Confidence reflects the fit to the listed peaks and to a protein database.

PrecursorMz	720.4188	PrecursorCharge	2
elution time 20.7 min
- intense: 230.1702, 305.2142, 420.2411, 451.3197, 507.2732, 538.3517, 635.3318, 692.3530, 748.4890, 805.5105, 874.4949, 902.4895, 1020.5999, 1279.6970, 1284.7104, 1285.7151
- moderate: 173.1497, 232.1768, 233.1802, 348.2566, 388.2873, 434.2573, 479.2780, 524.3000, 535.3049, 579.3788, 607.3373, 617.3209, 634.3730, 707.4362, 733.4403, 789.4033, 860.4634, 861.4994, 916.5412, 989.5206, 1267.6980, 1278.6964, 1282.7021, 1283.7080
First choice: [TMTpro]-DSQGPISK[TMTpro]
Assignment confidence: 99%
Modified residues: a TMTpro tag on the N-terminus and a TMTpro tag on K8
Elemental formula: C50[13C]14H108N12[15N]4O20
Calculated monoisotopic mass: 1438.8277 Da
Intensity explained: 63%
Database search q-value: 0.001
Measured neutral mass: 1438.823 Da
Peak labels: tag ion 305.2142, b1 420.2411, y1 451.3197, a2 479.2780, b2 507.2732, y2 538.3517, a3 607.3373, b3-H2O 617.3209, b3 635.3318, b4 692.3530, y4 748.4890, b5 789.4033, y5 805.5105, a6 874.4949, b6 902.4895, y6-NH3 916.5412, b7 989.5206, y7 1020.5999

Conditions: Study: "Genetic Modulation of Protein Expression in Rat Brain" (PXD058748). Sample from Rattus norvegicus. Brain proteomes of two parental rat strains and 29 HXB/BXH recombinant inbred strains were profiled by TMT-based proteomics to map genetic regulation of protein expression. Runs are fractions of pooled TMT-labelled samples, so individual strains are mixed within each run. The proteins underwent trypsin digestion. Spectra were recorded on Orbitrap Fusion using HCD fragmentation.